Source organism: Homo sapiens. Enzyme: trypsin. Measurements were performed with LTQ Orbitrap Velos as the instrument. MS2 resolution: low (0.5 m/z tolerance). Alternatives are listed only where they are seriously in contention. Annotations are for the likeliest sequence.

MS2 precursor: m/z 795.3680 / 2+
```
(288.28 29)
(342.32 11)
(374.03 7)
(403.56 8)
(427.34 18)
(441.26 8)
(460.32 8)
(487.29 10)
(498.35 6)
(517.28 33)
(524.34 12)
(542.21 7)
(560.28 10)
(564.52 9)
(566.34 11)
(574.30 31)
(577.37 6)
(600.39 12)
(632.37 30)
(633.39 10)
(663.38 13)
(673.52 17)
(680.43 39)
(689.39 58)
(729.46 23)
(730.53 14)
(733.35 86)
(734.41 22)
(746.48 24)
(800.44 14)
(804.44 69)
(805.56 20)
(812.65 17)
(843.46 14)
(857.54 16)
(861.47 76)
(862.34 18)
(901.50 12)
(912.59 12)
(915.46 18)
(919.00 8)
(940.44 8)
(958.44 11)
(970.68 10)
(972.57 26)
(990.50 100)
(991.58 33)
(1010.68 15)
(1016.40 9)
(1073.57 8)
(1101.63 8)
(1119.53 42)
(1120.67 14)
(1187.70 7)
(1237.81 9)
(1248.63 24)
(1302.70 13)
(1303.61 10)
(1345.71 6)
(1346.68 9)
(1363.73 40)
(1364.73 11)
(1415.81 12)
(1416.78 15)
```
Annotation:
ion	m/z
y2	288.28
y4	517.28
y5	632.37
y6	733.35
y7	804.44
y8	990.50
y9	1119.53
y9++	560.28
y10	1248.63
y11	1363.73
b3	342.32
b5	600.39
b7	857.54
b8	958.44
b9	1073.57
b10	1187.70
b11	1302.70
b12	1415.81
y9-H2O	1101.63
y11-H2O	1345.71
y11-H2O++	673.52
b8-H2O	940.44
y5 isotope	633.39
y6 isotope	734.41
y7 isotope	805.56
y8 isotope	991.58
y9 isotope	1120.67
b11 isotope	1303.61
y11 isotope	1364.73
Candidate peptides: {"LLDEEE[+57.0215]ATDNDLR": 0.50, "LLDEEEATDND[+57.0215]LR": 0.05}
Precursor neutral mass: 1588.721 Da